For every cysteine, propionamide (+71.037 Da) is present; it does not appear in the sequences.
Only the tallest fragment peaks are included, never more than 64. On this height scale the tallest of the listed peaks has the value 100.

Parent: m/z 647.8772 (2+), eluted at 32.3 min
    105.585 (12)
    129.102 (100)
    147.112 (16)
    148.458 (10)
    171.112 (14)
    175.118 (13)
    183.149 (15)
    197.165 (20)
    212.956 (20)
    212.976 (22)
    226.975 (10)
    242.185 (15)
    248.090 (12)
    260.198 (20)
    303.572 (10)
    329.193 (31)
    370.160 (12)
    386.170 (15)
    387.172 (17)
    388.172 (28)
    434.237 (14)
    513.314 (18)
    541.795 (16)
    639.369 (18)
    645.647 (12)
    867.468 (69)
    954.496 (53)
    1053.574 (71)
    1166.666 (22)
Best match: KIVSPQEALPGR
Chance of being right: 99%
Mods: none
Chemical formula: C57H99N17O17
Mass error: -0.5 ppm
Share of listed intensity explained: 46%
Protein match: Mitochondrial peptide methionine sulfoxide reductase (MSRA, P54149)
Location: 27-38
Organism: Bos taurus
Observed mass: 1293.740 Da
Specificity: one end was not made by the enzyme
Matched peaks: 175.118 y1, 329.193 y3, 513.314 y5, 867.468 y8, 434.237 y8++, 954.496 y9, 1053.574 y10, 1166.666 y11, 242.185 b2, 639.369 precursor-NH3++

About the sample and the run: Species of origin: Bos taurus. Sample conditions: strain: German Holstein; material: kidney cortex and medulla; medium: total mixed ration, 15% crude protein. The peptides come from proteins digested with trypsin. Spectra were acquired on Q Exactive HF.